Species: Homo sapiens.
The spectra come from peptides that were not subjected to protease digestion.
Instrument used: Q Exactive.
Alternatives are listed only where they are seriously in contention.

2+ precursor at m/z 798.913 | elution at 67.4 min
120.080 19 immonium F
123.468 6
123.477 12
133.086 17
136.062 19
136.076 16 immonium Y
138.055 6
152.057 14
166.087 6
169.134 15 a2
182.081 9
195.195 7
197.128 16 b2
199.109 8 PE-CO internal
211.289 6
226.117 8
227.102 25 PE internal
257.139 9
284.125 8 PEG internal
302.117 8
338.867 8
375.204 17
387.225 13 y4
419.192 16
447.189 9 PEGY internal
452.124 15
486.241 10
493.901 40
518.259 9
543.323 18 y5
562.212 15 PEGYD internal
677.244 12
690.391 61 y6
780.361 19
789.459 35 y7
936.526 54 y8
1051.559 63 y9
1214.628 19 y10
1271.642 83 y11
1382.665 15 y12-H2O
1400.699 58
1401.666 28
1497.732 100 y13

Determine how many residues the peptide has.
The peptide has 14 residues.

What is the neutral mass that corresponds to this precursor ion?
1595.811 Da, which is the difference m/z − 1.00728 multiplied by 2.

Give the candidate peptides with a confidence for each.
1) VPEGYDFVFRPISA | 99%

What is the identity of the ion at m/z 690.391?
What appears at m/z 690.391 is y6, namely the last 6 residues (FRPISA), charge 1+.

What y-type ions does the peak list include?
y4, y5, y6, y7, y8, y9, y10, y11 and y13.

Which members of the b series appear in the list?
b2.